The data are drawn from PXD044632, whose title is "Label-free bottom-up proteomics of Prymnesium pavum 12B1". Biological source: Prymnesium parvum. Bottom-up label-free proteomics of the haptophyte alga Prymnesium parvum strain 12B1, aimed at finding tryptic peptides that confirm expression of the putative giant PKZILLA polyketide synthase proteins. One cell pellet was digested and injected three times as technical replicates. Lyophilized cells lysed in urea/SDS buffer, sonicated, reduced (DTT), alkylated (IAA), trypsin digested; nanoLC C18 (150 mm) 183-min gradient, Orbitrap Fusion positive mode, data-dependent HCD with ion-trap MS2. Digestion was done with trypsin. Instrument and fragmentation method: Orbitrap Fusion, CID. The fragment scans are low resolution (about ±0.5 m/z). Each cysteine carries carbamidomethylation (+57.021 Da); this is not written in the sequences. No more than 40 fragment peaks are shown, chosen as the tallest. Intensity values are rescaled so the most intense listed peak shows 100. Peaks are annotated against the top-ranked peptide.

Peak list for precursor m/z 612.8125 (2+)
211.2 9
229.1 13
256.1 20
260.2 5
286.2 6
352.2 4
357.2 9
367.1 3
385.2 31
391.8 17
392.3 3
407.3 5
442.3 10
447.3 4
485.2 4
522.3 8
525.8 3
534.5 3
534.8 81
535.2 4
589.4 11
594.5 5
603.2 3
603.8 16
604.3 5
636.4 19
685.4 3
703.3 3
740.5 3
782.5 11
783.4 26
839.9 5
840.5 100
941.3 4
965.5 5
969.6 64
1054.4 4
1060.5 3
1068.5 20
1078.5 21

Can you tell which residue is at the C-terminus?
K = lysine.

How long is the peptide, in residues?
The peptide has 11 residues.

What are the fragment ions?
260.2 y2 | 407.3 y3 | 522.3 y4 | 636.4 y5 | 783.4 y6 | 392.3 y6++ | 840.5 y7 | 969.6 y8 | 485.2 y8++ | 1068.5 y9 | 534.8 y9++ | 256.1 b3 | 385.2 b4 | 442.3 b5 | 589.4 b6 | 703.3 b7 | 965.5 b9 | 1078.5 b10 | 525.8 y9-H2O++ | 367.1 b4-H2O | 685.4 b7-H2O | 1060.5 b10-H2O | 357.2 a4 | 603.8 p-H2O++

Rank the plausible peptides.
GVVEGFNDFLK
Confidence: high, 99%
Lower-ranked matches: none close